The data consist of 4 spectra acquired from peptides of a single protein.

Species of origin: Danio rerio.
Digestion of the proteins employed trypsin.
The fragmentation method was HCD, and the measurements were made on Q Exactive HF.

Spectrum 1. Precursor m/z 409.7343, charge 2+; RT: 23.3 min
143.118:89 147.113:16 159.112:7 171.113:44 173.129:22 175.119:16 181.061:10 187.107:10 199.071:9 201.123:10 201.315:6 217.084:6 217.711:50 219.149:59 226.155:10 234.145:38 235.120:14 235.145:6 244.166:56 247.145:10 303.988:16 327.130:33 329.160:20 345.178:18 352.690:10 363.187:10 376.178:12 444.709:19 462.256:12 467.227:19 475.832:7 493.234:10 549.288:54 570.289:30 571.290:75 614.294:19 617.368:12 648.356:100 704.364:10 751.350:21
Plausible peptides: {"AVVSVESK": "high"}
Annotated peaks: 143.118 a2 | 147.113 y1 | 171.113 b2 | 234.145 y2 | 345.178 y3-H2O | 363.187 y3 | 462.256 y4 | 549.288 y5 | 648.356 y6

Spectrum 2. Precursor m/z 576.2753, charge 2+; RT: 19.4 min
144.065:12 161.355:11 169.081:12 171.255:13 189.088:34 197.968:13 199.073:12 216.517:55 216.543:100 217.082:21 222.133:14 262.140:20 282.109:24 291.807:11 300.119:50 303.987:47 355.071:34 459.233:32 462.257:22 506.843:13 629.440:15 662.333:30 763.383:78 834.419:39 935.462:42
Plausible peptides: {"DTTATAETVDK": "high"}
Annotated peaks: 189.088 a2 | 199.073 b2-H2O | 217.082 b2 | 262.140 y2 | 300.119 b3-H2O | 459.233 y9-H2O++ | 462.257 y4 | 662.333 y6 | 763.383 y7 | 834.419 y8 | 935.462 y9

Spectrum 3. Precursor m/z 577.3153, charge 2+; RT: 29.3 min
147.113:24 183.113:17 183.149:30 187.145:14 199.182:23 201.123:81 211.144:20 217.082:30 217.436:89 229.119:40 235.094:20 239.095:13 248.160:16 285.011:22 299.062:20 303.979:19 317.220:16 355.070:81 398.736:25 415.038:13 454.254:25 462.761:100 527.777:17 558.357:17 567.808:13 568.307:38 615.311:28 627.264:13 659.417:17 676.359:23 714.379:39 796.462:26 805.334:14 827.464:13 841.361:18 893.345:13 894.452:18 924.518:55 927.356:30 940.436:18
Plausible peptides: {"VEEHTLQGLK": "high"}
Annotated peaks: 147.113 y1 | 201.123 a2 | 229.119 b2 | 317.220 y3 | 398.736 y7++ | 454.254 y8-H2O++ | 527.777 y9++ | 558.357 y5 | 568.307 prec-H2O++ | 659.417 y6 | 796.462 y7

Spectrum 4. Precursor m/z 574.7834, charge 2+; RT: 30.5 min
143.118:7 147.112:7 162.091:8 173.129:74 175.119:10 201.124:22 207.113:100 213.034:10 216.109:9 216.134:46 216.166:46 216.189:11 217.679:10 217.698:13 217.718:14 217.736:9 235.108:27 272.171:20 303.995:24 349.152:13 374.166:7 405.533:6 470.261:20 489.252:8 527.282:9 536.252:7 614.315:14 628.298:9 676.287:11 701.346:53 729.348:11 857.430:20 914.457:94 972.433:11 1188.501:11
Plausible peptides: {"SFGGVSSGPPEK": "high"}
Annotated peaks: 147.112 y1 | 207.113 a2 | 235.108 b2 | 349.152 b4 | 470.261 y4 | 527.282 y5 | 614.315 y6 | 701.346 y7 | 857.430 y9 | 914.457 y10
Probably mixed in: TVAVYSEQDTGQMHR, 3+, precursor 574.60. Ions: 175.119 y1 | 201.124 b2 | 628.298 y5 | 729.348 y6 | 972.433 y8 | 1188.501 y10

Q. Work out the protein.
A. Very long-chain specific acyl-CoA dehydrogenase, mitochondrial (acadvl, A0AB32TU96).

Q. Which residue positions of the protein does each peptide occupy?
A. DTTATAETVDK (58-68), AVVSVESK (69-76), VEEHTLQGLK (133-142), SFGGVSSGPPEK (292-303).

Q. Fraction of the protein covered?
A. Of 659 residues, they cover 41 (6%).